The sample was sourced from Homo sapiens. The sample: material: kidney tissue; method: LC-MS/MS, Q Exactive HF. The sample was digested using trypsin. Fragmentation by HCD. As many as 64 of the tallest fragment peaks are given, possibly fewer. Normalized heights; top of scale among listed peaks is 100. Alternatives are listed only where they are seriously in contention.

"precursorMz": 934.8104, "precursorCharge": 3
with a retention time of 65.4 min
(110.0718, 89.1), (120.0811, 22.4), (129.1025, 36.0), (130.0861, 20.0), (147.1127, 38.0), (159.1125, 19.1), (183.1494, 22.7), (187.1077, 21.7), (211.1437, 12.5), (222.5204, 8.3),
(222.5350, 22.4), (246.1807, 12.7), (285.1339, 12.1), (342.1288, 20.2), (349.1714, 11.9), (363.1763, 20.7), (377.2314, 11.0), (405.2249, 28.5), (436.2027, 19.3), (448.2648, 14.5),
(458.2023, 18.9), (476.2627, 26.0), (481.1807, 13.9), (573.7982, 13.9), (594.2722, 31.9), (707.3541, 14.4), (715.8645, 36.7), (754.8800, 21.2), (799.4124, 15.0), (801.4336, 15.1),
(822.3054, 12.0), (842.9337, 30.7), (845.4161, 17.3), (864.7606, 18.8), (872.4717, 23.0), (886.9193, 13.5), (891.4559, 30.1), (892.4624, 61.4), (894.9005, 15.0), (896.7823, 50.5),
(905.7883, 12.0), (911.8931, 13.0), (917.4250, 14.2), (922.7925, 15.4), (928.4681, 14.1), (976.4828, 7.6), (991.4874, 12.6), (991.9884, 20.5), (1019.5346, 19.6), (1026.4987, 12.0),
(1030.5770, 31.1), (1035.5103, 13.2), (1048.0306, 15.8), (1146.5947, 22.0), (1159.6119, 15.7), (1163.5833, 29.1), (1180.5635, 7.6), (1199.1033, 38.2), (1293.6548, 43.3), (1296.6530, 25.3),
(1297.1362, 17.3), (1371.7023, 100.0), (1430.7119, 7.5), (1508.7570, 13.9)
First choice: LPGHAGSINEVAFHPDEPIIISASSDK with an M+1 precursor
ID confidence: fairly confident, 90%
Modifications: none; Theoretical neutral mass: 2800.4032 Da; Share of listed intensity explained: 67%; Source protein: U5 small nuclear ribonucleoprotein 40 kDa protein (SNRNP40, Q96DI7); Taxon: Homo sapiens; Measured neutral mass: 2801.409 Da (M+1 peak); Order not fixed by the main ion series: G6-E10, V11-A12, P15-D16, P18-I19, S22-A23, S25-D26
Peak labels:
imm(H): 110.0718
imm(F): 120.0811
y1-H2O: 129.1025
y1-NH3: 130.0861
y1: 147.1127
a2: 183.1494
b2: 211.1437
internal-FH: 285.1339
internal-PDE: 342.1288
y3: 349.1714
internal-PGHA: 363.1763
a4: 377.2314
b4: 405.2249
y4: 436.2027
a5: 448.2648
b5: 476.2627
b12++: 573.7982
y6: 594.2722
y7: 707.3541
b14++: 715.8645
y14++: 754.8800
y24+++: 845.4161
y26+++: 896.7823
prec-H2O+++: 928.4681
b10: 976.4828
b19++: 991.4874
b19++ M+1: 991.9884
y19-NH3++: 1026.4987
y10: 1030.5770
b20++: 1048.0306
b12: 1146.5947
y11: 1159.6119
y22++: 1163.5833
y23++: 1199.1033
b13: 1293.6548
y13: 1371.7023
b14: 1430.7119
y14: 1508.7570